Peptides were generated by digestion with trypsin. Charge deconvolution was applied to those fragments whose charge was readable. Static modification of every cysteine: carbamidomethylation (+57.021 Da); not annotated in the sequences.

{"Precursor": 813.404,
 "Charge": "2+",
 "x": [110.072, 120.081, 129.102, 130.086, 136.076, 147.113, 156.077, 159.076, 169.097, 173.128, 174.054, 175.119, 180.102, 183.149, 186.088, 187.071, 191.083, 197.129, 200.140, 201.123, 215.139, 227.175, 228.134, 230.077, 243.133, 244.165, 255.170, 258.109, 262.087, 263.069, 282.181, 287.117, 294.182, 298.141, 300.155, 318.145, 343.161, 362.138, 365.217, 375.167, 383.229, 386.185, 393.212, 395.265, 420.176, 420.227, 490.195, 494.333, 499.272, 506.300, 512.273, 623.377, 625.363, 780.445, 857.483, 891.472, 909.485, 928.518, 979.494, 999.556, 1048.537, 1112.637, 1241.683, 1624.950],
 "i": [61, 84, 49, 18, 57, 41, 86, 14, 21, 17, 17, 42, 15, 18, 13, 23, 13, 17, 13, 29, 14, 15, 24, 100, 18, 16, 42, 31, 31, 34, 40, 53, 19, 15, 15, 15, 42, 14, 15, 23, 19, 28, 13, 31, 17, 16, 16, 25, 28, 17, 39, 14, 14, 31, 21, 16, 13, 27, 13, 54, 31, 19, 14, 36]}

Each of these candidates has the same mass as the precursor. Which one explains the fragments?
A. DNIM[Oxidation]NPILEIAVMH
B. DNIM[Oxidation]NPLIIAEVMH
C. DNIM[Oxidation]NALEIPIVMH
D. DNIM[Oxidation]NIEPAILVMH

D fits best. Matches (b and y ions) = 6 for A, 6 for B, 7 for C and 9 for D.

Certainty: confident
Interpreted peaks:
| m/z | ion |
|---|---|
| 110.072 | immonium H |
| 156.077 | y1+ |
| 230.077 | b2+ |
| 282.181 | int(PAI) |
| 287.117 | y2+ |
| 298.141 | int(EPA) |
| 343.161 | b3+ |
| 375.167 | int(NIM[Oxidation]) |
| 386.185 | y3+ |
| 395.265 | int(PAIL) |
| 490.195 | b4+ |
| 494.333 | int(PAILV) |
| 499.272 | y4+ |
| 780.445 | y7+ |
| 891.472 | y8-H2O+ |
| 909.485 | y8+ |